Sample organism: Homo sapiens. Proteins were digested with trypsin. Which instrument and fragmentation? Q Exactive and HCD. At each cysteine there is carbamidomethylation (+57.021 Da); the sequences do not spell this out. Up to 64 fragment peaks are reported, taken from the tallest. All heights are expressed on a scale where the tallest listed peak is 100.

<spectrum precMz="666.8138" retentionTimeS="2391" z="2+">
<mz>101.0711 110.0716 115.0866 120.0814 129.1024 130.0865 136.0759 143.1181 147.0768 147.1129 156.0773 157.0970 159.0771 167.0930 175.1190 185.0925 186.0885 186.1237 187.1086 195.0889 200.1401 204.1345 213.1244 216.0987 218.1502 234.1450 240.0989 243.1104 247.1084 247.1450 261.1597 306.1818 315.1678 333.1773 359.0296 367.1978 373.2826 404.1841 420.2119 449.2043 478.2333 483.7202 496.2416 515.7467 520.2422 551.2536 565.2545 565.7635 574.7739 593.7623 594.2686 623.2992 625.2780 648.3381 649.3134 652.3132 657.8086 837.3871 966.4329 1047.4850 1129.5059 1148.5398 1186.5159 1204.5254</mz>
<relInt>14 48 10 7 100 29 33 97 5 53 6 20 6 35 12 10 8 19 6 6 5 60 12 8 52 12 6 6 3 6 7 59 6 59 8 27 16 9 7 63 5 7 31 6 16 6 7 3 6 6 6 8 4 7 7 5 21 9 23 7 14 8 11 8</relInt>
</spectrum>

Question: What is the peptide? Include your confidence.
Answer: SPTHREEEYGK [very strong]

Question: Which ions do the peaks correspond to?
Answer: [(129.1024, "y1-H2O"), (204.1345, "y2"), (147.1129, "y1"), (110.0716, "imm. H"), (136.0759, "imm. Y"), (496.2416, "y4"), (130.0865, "y1-NH3"), (367.1978, "y3"), (966.4329, "b8"), (657.8086, "precursor-H2O²⁺"), (157.0970, "a2"), (186.1237, "y2-H2O"), (1129.5059, "b9"), (1186.5159, "b10"), (185.0925, "b2"), (837.3871, "b7"), (1148.5398, "y9"), (623.2992, "y10²⁺"), (565.2545, "b9²⁺"), (1047.4850, "y8"), (483.7202, "b8²⁺"), (594.2686, "b10²⁺ 13C"), (574.7739, "y9²⁺"), (187.1086, "y2-NH3"), (593.7623, "b10²⁺"), (478.2333, "y4-H2O"), (625.2780, "y5"), (565.7635, "y9-H2O²⁺")]

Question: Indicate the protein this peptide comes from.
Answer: Filaggrin (FLG, P20930), residues 165 to 175.